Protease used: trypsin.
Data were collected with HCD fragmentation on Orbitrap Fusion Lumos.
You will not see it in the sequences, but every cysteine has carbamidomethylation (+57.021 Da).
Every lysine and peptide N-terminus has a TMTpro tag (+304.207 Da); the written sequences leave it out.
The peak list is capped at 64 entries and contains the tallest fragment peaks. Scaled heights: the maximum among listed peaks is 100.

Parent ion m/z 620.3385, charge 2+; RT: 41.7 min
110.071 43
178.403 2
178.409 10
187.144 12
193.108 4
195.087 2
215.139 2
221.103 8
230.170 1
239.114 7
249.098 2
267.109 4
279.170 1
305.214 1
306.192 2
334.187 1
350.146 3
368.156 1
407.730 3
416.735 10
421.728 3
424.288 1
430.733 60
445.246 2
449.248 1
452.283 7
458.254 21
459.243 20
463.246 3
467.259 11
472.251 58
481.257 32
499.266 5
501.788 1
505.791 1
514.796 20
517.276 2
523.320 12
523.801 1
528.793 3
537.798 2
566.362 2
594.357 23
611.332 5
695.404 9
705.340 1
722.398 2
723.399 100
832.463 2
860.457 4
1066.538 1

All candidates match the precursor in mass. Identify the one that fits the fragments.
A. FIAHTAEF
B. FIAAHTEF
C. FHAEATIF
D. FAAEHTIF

FAAEHTIF, labeled D. Compare the matched b and y ions: 2 for A, 2 for B, 6 for C and 10 for D.

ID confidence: near certain
Ions assigned: 723.399 (b4+) | 430.733 (b5++) | 472.251 (b6-H2O++) | 110.071 (imm. H) | 481.257 (b6++) | 594.357 (b3+) | 187.144 (int. TI-CO) | 523.320 (b2+) | 695.404 (a4+) | 221.103 (int. HT-H2O) | 239.114 (int. HT) | 452.283 (b1+) | 499.266 (y4-H2O+) | 611.332 (prec-H2O++) | 860.457 (b5+) | 267.109 (int. EH) | 350.146 (int. EHT-H2O) | 528.793 (b7-H2O++) | 421.728 (b5-H2O++) | 832.463 (a5+) | 517.276 (y4+) | 566.362 (a3+) | 537.798 (b7++) | 249.098 (int. EH-H2O) | 215.139 (int. TI) | 424.288 (a1+) | 279.170 (y2+) | 305.214 (tag ion) | 368.156 (int. EHT)